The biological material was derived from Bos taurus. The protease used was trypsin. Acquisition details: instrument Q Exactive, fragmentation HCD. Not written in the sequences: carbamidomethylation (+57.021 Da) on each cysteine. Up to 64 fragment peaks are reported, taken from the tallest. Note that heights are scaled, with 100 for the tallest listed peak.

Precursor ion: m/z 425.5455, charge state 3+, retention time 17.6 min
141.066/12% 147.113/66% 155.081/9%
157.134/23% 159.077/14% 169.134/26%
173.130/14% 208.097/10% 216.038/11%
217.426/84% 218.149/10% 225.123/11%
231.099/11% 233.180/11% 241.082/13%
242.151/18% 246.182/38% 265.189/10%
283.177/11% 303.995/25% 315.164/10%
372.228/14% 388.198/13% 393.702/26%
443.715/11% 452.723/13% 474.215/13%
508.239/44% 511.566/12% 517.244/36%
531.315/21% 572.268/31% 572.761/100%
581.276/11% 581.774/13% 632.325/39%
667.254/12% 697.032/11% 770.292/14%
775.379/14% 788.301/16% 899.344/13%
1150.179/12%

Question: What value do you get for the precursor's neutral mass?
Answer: The calculation (m/z − 1.00728) × 3 returns 1273.615 Da.

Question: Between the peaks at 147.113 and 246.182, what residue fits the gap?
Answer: The residue matching the gap of 99.069 is valine (V), residue mass 99.068.

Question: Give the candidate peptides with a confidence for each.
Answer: LQEEEDREVK
Confidence: 98%

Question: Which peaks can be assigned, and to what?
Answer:
m/z 147.113: y1
m/z 225.123: b2-NH3
m/z 242.151: b2
m/z 246.182: y2
m/z 315.164: y5-NH3++
m/z 388.198: y6++
m/z 443.715: y7-H2O++
m/z 452.723: y7++
m/z 508.239: y8-H2O++
m/z 517.244: y8++
m/z 572.268: y9-H2O++
m/z 572.761: y9-NH3++
m/z 581.276: y9++
m/z 581.774: y9++ M+1

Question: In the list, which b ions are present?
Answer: b2.